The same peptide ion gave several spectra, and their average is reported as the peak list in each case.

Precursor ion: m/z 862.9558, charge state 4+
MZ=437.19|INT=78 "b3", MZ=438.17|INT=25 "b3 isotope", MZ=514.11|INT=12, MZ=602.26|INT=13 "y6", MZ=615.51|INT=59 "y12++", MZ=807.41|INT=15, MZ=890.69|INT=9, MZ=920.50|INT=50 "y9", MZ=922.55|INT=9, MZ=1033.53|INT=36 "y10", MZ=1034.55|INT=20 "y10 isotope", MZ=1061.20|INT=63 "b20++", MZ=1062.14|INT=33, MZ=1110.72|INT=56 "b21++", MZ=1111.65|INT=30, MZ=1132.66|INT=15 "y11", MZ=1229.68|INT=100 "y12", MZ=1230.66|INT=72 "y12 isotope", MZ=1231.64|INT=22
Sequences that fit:
1) WHLPLGAVVHPLAESPDGDEVPVINFGSAGVIR | 90%
Modified residues: none
Formula: C158H242N42O45
Explained intensity: 82%
Bond coverage: 7 of 32
Residues the ladder does not order: W1-L3, P4-E20, N25-G27, S28-R33

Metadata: The biological source of the sample is Zea mays. Precursors were fragmented using HCD. Expect fragment mass errors of up to 0.5 m/z.